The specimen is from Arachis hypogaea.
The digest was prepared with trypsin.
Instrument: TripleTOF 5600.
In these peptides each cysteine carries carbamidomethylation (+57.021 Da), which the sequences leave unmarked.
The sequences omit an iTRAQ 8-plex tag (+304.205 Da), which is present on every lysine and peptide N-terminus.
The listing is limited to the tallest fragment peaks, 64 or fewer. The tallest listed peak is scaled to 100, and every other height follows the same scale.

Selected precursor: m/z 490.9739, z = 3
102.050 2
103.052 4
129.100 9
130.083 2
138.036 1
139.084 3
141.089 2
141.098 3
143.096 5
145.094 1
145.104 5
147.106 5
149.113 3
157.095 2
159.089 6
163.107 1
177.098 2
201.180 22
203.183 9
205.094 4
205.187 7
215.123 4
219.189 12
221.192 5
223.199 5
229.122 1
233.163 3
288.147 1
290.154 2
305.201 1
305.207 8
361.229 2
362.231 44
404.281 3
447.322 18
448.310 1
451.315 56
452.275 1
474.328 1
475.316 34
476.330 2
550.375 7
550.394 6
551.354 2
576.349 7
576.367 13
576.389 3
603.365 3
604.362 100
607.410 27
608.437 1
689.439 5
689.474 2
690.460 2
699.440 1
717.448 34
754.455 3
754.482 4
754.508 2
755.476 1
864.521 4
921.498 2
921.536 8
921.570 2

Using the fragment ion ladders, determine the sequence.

The precursor's neutral mass is 1469.900 Da, given m/z 490.9739 and charge 3+.

We read the y series from the C-terminus, starting from water plus a proton (19.018):
y1 451.315: +432.297 = K(+304.21)
y2 550.394: +99.079 = V
y3 607.410: +57.016 = G
y4 754.482: +147.072 = F
How far from the last y ion to MH+? 716.43 = residues not identified by this step

Stepping through the b ions from the N-terminus, beginning from a proton (1.007):
b1 362.231: +361.224 = G with the terminal +304.21
b2 475.316: +113.085 = L/I
b3 604.362: +129.046 = E
b4 717.448: +113.086 = L/I
b5 864.521: +147.073 = F
b6 921.536: +57.015 = G
Last b -> MH+ - H2O (whole peptide): 531.36 = a gap that could be K(+304.21) + V

Peptide: GLELFGVK | calculated mass: 1469.907 Da. These steps cannot tell L from I.

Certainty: firm
Annotation: 451.315 -> y1, 550.394 -> y2, 607.410 -> y3, 754.482 -> y4, 362.231 -> b1, 475.316 -> b2, 604.362 -> b3, 717.448 -> b4, 864.521 -> b5, 921.536 -> b6, 699.440 -> b4-H2O, 447.322 -> a2, 576.367 -> a3